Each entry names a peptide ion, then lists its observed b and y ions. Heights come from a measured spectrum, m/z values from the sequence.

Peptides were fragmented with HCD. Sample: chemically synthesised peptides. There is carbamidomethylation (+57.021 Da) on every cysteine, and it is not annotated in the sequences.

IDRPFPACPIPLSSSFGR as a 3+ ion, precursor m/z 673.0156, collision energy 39
175.119	23	y1
232.140	1	y2
315.174	1	b5²⁺
363.700	5	b6²⁺
379.209	2	y3
385.219	11	b3
399.219	4	b7²⁺
425.725	3	y8²⁺
466.241	3	y4
479.234	3	b8²⁺
482.272	3	b4
553.273	5	y5
629.341	20	b5
640.305	22	y6
726.393	2	b6
753.389	12	y7
797.430	24	b7
850.442	100	y8
952.478	4	y17²⁺
957.461	26	b8
963.526	2	y9
1060.579	9	y10
1167.598	2	b10

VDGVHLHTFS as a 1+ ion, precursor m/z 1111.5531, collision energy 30
272.124	3	b3
491.225	44	y4
508.251	68	b5
604.309	13	y5
621.336	100	b6
741.368	26	y6
758.394	48	b7
859.442	29	b8
897.458	25	y8
1006.510	24	b9

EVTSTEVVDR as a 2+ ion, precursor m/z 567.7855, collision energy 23
175.119	7	y1
229.118	53	b2
290.146	26	y2
330.166	14	b3
359.690	5	y6²⁺
389.214	48	y3
403.206	8	y7²⁺
417.198	4	b4
453.730	47	y8²⁺
488.283	47	y4
503.264	4	y9²⁺
518.246	4	b5
617.325	55	y5
647.288	2	b6
718.373	49	y6
746.357	2	b7
805.405	51	y7
906.453	100	y8